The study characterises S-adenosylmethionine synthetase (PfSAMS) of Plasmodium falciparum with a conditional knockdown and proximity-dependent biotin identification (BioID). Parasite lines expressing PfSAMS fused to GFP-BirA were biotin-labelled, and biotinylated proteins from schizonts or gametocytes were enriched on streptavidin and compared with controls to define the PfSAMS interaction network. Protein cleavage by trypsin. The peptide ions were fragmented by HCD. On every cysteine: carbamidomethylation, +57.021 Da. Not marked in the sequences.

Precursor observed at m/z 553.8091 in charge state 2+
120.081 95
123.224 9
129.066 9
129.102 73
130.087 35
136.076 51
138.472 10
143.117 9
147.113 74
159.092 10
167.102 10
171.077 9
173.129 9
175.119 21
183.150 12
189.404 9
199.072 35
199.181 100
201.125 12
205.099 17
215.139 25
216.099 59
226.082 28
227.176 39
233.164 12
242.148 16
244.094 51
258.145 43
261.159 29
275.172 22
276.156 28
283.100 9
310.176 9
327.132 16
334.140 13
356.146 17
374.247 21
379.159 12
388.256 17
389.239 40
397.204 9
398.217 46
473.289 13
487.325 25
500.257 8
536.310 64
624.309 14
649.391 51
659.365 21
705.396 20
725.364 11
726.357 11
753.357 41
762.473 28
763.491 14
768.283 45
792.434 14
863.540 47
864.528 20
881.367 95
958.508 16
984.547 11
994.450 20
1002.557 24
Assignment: NETLLFLEK
ID confidence: 0.99
Alternative assignments: none found
PTMs: none | Formula: C51H83N11O16 | Monoisotopic mass: 1105.6019 Da
What each peak is:
mz,ion
120.08,imm(F)
129.10,y1-H2O
130.09,y1-NH3
147.11,y1
216.10,a2
226.08,b2-H2O
244.09,b2
258.15,y2-H2O
276.16,y2
327.13,b3-H2O
374.25,internal LLF
389.24,y3
536.31,y4
649.39,y5
762.47,y6
Probable co-eluting peptide: LFHPEEISSMVLQK/3 at m/z 553.29, with b2 261.16, y2 275.17, y3 388.26, b3 398.22, y4 487.33, y6 705.40, b6 753.36, y7 792.43